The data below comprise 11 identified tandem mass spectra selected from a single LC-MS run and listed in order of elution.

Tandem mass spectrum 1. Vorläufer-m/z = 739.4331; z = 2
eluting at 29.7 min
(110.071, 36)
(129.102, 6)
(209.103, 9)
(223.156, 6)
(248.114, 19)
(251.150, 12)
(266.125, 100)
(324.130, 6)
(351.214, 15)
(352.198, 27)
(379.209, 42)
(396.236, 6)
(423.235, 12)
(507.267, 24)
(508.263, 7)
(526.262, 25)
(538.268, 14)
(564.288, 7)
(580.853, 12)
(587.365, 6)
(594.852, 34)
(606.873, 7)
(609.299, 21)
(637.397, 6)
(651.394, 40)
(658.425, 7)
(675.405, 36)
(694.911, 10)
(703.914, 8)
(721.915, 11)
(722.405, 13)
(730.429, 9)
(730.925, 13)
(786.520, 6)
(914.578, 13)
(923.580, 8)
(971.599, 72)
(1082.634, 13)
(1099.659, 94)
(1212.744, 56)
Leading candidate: GAHLQGGAKRVIISA
Assignment confidence: 99%
Cleavages seen: 10 of 14
Matched peaks:
m/z 110.071: imm(H)
m/z 209.103: internal AH
m/z 223.156: internal HL-28
m/z 248.114: b3-18
m/z 251.150: internal HL
m/z 266.125: b3
m/z 351.214: a4
m/z 379.209: b4
m/z 507.267: b5
m/z 564.288: b6
m/z 594.852: b12^2+
m/z 606.873: y12^2+
m/z 651.394: b13^2+
m/z 658.425: y6
m/z 675.405: y13^2+
m/z 694.911: b14^2+
m/z 730.429: precursor-18^2+
m/z 730.925: precursor-17^2+
m/z 786.520: y7
m/z 914.578: y9
m/z 971.599: y10
m/z 1082.634: y11-17
m/z 1099.659: y11
m/z 1212.744: y12

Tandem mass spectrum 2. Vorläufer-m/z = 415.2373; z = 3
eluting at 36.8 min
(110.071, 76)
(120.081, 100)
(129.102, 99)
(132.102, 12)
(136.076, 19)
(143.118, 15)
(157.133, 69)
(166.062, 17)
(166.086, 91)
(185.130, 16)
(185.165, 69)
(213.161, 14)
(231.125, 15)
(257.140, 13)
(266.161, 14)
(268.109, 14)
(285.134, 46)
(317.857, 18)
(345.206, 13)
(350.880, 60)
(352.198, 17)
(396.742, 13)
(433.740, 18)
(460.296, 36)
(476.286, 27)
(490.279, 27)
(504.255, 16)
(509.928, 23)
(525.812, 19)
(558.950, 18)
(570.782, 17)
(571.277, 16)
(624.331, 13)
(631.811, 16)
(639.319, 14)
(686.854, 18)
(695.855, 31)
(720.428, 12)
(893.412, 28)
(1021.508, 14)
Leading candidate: MKAHGVKNLVF
Assignment confidence: 90%
Cleavages seen: 4 of 10
Matched peaks:
m/z 110.071: imm(H)
m/z 120.081: imm(F)
m/z 166.086: y1
m/z 433.740: b8^2+
m/z 490.279: b9^2+
m/z 624.331: b6

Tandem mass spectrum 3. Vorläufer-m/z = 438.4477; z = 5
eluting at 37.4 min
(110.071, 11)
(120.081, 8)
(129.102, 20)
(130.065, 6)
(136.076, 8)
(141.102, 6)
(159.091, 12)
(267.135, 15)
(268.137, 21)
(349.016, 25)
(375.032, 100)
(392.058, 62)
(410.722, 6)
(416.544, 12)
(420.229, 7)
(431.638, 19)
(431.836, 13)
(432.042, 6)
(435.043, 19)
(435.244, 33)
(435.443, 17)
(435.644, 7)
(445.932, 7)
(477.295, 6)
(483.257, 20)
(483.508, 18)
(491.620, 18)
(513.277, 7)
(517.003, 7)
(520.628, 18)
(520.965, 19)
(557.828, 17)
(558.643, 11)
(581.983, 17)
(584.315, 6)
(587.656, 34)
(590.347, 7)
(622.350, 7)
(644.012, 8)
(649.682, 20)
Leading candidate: KLWSNSHRPELVRPALER
Assignment confidence: 99%
Cleavages seen: 9 of 17
Matched peaks:
m/z 110.071: imm(H)
m/z 159.091: imm(W)
m/z 435.043: precursor-17^5+
m/z 435.244: precursor-17^5+ isotope
m/z 435.443: precursor-17^5+ 2nd isotope
m/z 435.644: precursor-17^5+ 3rd isotope
m/z 445.932: y11^3+
m/z 477.295: y8^2+
m/z 483.257: b12^3+
m/z 491.620: y12^3+
m/z 520.628: y13^3+
m/z 520.965: y13^3+ isotope
m/z 558.643: y14^3+
m/z 587.656: y15^3+
m/z 590.347: y10^2+
m/z 649.682: y16^3+

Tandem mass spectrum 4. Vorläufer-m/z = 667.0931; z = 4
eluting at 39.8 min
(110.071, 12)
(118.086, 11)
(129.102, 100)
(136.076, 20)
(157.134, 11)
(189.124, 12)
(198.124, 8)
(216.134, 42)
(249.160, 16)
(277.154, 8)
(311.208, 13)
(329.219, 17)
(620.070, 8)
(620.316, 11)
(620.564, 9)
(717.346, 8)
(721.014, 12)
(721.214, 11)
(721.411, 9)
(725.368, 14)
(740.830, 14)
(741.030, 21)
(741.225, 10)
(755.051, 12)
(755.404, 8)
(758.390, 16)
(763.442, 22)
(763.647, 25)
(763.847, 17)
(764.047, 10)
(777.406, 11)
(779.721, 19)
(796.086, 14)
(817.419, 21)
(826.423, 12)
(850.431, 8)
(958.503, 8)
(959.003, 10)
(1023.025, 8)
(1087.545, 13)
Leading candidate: SKLYEEGSNKRLFNVDRHVGM[+15.9949]AV
Assignment confidence: 90%
Cleavages seen: 9 of 22
Matched peaks:
m/z 110.071: imm(H)
m/z 118.086: y1
m/z 136.076: imm(Y)
m/z 189.124: y2
m/z 198.124: b2-18
m/z 216.134: b2
m/z 249.160: internal LY-28
m/z 277.154: internal LY
m/z 311.208: b3-18
m/z 329.219: b3
m/z 721.411: y7-64
m/z 725.368: b18^3+
m/z 758.390: b19^3+
m/z 777.406: b20^3+
m/z 779.721: y20^3+
m/z 817.419: y21^3+
m/z 826.423: b21^3+
m/z 958.503: y17^2+
m/z 959.003: y17^2+ isotope
m/z 1023.025: y18^2+
m/z 1087.545: b18^2+

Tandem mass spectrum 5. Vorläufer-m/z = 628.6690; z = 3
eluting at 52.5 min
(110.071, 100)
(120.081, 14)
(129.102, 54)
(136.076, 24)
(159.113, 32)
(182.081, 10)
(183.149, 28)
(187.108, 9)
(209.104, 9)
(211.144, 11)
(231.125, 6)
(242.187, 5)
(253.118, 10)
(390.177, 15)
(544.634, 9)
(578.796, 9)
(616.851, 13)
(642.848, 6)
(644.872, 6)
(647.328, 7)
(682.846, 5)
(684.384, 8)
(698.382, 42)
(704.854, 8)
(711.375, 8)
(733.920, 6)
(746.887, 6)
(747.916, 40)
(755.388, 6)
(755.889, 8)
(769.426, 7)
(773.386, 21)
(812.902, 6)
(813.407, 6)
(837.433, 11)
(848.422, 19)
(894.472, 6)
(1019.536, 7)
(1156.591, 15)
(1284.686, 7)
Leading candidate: PLKHLADRVAMYVHAY
Assignment confidence: 99%
Cleavages seen: 8 of 15
Matched peaks:
m/z 110.071: imm(H)
m/z 136.076: imm(Y)
m/z 182.081: y1
m/z 183.149: a2
m/z 209.104: internal HA
m/z 211.144: b2
m/z 242.187: internal LK
m/z 253.118: y2
m/z 390.177: y3
m/z 616.851: b11^2+
m/z 698.382: b12^2+
m/z 704.854: y12^2+
m/z 747.916: b13^2+
m/z 773.386: y13^2+
m/z 837.433: y14^2+

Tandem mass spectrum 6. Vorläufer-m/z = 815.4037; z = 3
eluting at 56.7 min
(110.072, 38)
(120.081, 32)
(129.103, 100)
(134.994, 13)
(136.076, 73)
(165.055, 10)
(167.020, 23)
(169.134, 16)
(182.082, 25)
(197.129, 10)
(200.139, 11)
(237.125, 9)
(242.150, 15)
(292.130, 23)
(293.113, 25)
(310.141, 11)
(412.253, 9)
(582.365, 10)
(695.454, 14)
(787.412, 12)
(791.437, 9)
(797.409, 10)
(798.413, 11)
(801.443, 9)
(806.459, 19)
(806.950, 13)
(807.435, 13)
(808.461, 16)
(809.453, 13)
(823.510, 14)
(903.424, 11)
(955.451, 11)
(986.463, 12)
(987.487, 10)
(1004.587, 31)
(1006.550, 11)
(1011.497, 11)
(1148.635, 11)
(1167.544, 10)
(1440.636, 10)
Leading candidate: AKEQGPYETYEGSPVSKGILQY
Assignment confidence: 90%
Cleavages seen: 9 of 21
Matched peaks:
m/z 136.076: imm(Y)
m/z 182.082: y1
m/z 200.139: b2
m/z 292.130: y2-18
m/z 293.113: y2-17
m/z 310.141: y2
m/z 582.365: internal PVSKGI
m/z 791.437: y7-17
m/z 808.461: y7
m/z 903.424: b8
m/z 986.463: b9-18
m/z 1004.587: y9
m/z 1011.497: b19^2+
m/z 1148.635: y11
m/z 1167.544: b10
m/z 1440.636: b13

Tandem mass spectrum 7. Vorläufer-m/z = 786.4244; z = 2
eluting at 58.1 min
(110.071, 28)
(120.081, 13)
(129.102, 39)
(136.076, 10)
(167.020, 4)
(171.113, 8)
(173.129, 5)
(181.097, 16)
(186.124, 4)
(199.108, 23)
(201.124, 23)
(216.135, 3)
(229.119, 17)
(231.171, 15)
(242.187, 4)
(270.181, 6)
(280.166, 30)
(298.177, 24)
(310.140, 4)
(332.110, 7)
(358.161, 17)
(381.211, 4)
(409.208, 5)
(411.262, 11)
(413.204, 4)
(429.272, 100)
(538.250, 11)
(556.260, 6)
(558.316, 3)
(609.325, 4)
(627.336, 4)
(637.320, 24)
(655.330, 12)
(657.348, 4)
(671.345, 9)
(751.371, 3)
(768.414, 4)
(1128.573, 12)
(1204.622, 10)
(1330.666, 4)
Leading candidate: KLTTPTYGDLNHLV
Assignment confidence: 90%
Cleavages seen: 4 of 13
Matched peaks:
m/z 110.071: imm(H)
m/z 136.076: imm(Y)
m/z 231.171: y2
m/z 242.187: b2
m/z 671.345: b12^2+
m/z 1128.573: y10
m/z 1204.622: b11
m/z 1330.666: y12

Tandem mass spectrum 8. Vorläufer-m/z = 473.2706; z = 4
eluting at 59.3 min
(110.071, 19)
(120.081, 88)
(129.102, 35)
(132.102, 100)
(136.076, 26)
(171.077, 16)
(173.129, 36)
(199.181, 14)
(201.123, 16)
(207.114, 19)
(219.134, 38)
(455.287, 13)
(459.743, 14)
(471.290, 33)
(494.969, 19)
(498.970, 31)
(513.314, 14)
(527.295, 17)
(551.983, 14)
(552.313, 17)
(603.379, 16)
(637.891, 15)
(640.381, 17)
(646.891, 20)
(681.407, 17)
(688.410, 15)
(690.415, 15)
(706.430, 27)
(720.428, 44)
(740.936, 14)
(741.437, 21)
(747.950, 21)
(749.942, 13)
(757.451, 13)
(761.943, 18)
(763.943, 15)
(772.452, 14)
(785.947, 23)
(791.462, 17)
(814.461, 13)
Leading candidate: ARELGLIRKPASFMTSI
Assignment confidence: 99%
Cleavages seen: 9 of 16
Matched peaks:
m/z 120.081: imm(F)
m/z 132.102: y1
m/z 201.123: y2-18
m/z 219.134: y2
m/z 455.287: b8^2+
m/z 527.295: b5
m/z 603.379: b11^2+
m/z 637.891: b12-18^2+
m/z 640.381: b6
m/z 646.891: b12^2+
m/z 720.428: b13^2+
m/z 785.947: b14^2+

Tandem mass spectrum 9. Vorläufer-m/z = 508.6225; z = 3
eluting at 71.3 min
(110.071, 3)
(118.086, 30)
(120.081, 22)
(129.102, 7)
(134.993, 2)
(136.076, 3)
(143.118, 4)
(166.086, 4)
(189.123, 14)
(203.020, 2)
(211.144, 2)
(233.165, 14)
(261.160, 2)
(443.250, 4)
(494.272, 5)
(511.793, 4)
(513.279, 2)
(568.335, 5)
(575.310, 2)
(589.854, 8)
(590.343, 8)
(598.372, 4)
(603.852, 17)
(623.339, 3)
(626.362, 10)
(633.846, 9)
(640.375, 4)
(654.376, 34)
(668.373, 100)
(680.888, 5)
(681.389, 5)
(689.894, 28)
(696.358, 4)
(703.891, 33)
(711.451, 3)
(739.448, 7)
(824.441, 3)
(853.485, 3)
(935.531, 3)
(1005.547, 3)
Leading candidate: [+42.0106]-ALSRGLPRELAEAV
Assignment confidence: 90%
Cleavages seen: 6 of 13
Matched peaks:
m/z 118.086: y1
m/z 189.123: y2
m/z 211.144: internal LP
m/z 511.793: b9^2+
m/z 568.335: b10^2+
m/z 603.852: b11^2+
m/z 640.375: b6
m/z 668.373: b12^2+
m/z 703.891: b13^2+
m/z 1005.547: b9-17

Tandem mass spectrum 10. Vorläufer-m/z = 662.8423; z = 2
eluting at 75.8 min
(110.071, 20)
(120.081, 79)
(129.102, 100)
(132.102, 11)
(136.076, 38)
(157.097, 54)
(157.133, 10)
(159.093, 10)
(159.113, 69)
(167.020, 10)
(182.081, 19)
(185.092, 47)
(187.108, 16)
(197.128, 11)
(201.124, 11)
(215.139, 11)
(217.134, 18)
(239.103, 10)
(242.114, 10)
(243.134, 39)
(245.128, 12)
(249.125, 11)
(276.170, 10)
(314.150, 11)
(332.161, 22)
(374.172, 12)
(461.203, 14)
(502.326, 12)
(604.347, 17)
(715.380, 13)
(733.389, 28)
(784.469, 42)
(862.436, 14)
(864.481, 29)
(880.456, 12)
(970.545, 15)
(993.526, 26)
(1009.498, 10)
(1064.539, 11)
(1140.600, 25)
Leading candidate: SPFEGGTFKLEL
Assignment confidence: 99%
Cleavages seen: 6 of 11
Matched peaks:
m/z 120.081: imm(F)
m/z 132.102: y1
m/z 157.097: a2
m/z 185.092: b2
m/z 217.134: internal PF-28
m/z 243.134: y2-18
m/z 245.128: internal PF
m/z 249.125: internal TF
m/z 276.170: internal FK
m/z 314.150: b3-18
m/z 332.161: b3
m/z 374.172: internal PFE
m/z 461.203: b4
m/z 502.326: y4
m/z 864.481: y8
m/z 993.526: y9
m/z 1064.539: b10
m/z 1140.600: y10

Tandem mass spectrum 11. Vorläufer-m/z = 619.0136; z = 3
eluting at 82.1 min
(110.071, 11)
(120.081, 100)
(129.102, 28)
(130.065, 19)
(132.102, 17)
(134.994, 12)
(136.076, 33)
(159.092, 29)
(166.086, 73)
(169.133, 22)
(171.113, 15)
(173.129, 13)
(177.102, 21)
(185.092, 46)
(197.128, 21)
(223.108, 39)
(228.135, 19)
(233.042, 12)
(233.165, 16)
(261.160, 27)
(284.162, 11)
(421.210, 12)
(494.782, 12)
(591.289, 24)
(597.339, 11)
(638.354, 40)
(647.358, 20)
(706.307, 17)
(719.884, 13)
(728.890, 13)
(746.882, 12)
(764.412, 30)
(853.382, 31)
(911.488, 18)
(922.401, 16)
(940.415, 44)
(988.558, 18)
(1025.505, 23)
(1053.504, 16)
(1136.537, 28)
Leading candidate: PYPRIHFPLATYAPVI
Assignment confidence: 90%
Cleavages seen: 5 of 15
Matched peaks:
m/z 110.071: imm(H)
m/z 120.081: imm(F)
m/z 132.102: y1
m/z 136.076: imm(Y)
m/z 638.354: b11-18^2+
m/z 647.358: b11^2+
m/z 719.884: b12-18^2+
m/z 728.890: b12^2+
m/z 764.412: b6
m/z 911.488: b7

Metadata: Organisms in this study: Escherichia coli and Homo sapiens. Sample details: strain: A549; material: cells. Data were acquired on peptides that had not been treated with a protease. Spectra from Orbitrap Exploris 480, fragmentation method HCD.